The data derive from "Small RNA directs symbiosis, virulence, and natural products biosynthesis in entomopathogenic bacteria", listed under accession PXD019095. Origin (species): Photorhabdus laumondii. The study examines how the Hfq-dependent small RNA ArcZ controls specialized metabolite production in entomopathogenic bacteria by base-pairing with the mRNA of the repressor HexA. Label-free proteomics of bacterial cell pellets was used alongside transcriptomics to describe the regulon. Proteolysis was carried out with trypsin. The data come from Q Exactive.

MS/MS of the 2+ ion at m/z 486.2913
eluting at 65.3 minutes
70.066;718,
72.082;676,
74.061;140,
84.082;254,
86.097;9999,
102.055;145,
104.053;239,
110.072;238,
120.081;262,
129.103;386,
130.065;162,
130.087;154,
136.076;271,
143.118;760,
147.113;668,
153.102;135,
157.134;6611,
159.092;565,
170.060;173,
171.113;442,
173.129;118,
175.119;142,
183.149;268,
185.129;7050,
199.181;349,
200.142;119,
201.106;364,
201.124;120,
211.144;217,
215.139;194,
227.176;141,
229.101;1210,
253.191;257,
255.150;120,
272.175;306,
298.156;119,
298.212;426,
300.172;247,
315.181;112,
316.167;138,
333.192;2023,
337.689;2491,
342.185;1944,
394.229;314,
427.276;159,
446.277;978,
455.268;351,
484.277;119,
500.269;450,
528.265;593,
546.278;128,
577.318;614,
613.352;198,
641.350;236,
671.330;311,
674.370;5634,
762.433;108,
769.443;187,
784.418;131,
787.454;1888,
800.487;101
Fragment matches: 147.113: y1 +K | 333.192: y2 +W | 446.277: y3 +L | 577.318: y4 +M | 674.370: y5 +P | 337.689: y5^2 | 787.454: y6 +L | 394.229: y6^2 | 185.129: b2 +AL | 298.212: b3 +L | 129.103: y1-H2O | 130.087: y1-NH3 | 315.181: y2-H2O | 316.167: y2-NH3 | 157.134: a2 | 183.149: int. LP-CO | 199.181: int. LL-CO | 201.106: int. PM-CO | 211.144: int. LP | 227.176: int. LL | 229.101: int. PM | 272.175: int. LW-CO | 300.172: int. LW | 342.185: int. LPM | 455.268: int. LLPM | 528.265: int. PMLW | 70.066: imm. P | 84.082: imm. K-NH3 | 86.097: imm. L/I | 104.053: imm. M | 159.092: imm. W
Peptide call: ALLPMLWK, probability 99%
Modified residues: none
Chemical formula: C48H78N10O9S
Calculated mass: 970.5674 Da
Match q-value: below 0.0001
From protein: Glutathionylspermidine synthase pre-ATP-grasp-like domain-containing protein (GPY51_09720, A0A6L9JIZ0)
Location: 268-275
Measured neutral mass: 970.568 Da
Stretches of unproven order: A1-L2